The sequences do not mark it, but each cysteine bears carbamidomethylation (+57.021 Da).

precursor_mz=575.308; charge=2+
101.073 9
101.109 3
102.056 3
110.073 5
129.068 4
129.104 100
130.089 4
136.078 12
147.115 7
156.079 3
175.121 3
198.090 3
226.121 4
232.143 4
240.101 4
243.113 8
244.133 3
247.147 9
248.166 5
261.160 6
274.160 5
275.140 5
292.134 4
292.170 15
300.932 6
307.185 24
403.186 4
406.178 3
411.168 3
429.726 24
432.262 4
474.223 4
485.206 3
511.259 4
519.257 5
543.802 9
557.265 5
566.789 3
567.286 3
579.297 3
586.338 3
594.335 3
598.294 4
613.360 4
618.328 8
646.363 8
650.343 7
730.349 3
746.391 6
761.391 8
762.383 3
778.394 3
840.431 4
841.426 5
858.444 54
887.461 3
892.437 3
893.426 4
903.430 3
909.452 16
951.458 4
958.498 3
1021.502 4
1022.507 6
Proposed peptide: KYPN(deam)SNALNK - very likely, 90%; alternatively KYPNSN(deam)ALNK - long shot, 5%
The site of the modification is ambiguous.
Modifications: deamidation on N4; Share of listed intensity explained: 56%; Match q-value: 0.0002; Neutral mass: 1148.601 Da; Order not fixed by the main ion series: S5-L8
Labelled peaks (first sequence): y1 147.12; y2 261.16; y6 646.36; y7 761.39; y8 858.44; y8(2+) 429.73; y9 1021.50; y9(2+) 511.26; b2 292.17; y1-18 129.10; y1-17 130.09; y2-17 244.13; y8-18 840.43; y8-17 841.43; b2-18 274.16; a1 101.11; parent-17(2+) 566.79; int. PN(deam)SNA 485.21; int. PN(deam)SNAL 598.29; Y immonium 136.08; parent-17(2+) isotope 567.29

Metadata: The sample: material: bacterial cells; medium: meat simulation medium; time: exponential growth phase. Peptides were generated by digestion with trypsin. Instrument used: Q Exactive HF-X. Fragmentation used: HCD.